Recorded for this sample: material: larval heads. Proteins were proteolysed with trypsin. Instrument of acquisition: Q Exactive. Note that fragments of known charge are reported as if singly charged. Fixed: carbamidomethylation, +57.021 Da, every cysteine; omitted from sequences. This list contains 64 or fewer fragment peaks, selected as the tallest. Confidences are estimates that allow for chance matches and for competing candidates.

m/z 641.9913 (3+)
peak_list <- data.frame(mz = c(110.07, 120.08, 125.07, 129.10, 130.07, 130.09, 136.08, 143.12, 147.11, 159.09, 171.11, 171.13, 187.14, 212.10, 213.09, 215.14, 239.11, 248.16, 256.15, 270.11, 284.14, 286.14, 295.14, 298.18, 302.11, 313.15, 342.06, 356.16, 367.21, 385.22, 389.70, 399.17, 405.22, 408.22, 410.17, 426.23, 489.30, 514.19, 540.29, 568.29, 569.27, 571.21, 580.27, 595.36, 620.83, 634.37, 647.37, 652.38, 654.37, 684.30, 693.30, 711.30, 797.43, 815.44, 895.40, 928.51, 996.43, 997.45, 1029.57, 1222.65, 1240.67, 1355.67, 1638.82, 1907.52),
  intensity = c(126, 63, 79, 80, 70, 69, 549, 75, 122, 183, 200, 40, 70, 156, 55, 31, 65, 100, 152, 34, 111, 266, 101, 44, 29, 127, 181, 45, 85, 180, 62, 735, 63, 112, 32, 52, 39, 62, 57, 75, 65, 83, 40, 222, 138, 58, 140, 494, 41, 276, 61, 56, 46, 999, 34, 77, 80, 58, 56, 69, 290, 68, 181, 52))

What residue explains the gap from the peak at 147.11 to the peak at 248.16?
A residue mass of 101.05, that of threonine (T), matches the observed gap of 101.05.

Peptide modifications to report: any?
None to report.

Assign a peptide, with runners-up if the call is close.
IGDPWDPNTLYGPLHTK [99%]

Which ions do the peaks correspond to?
- y7, 815.44
- int(DPW), 399.17
- imm. Y, 136.08
- y6, 652.38
- y11, 1240.67
- b6, 684.30
- b3, 286.14
- y5, 595.36
- b2, 171.11
- imm. W, 159.09
- y14, 1638.82
- y3, 385.22
- int(PN), 212.10
- int(PW-CO), 256.15
- y11++, 620.83
- int(PNT), 313.15
- imm. H, 110.07
- y1, 147.11
- y7++, 408.22
- int(PW), 284.14
- int(PNT-H2O), 295.14
- y2, 248.16
- y3-H2O, 367.21
- b9, 996.43
- y1-H2O, 129.10
- y8, 928.51
- a2, 143.12
- int(TL-CO), 187.14
- y11-H2O, 1222.65
- y1-NH3, 130.09
- b5, 569.27
- int(HT), 239.11
- int(GPLH), 405.22
- int(DPWD), 514.19
- y6-H2O, 634.37
- y9, 1029.57
- int(DP), 213.09
- int(PNTL), 426.23
- y7-H2O, 797.43
- y5++, 298.18
- b8, 895.40
- int(GDP), 270.11
- int(TL), 215.14
- int(WD), 302.11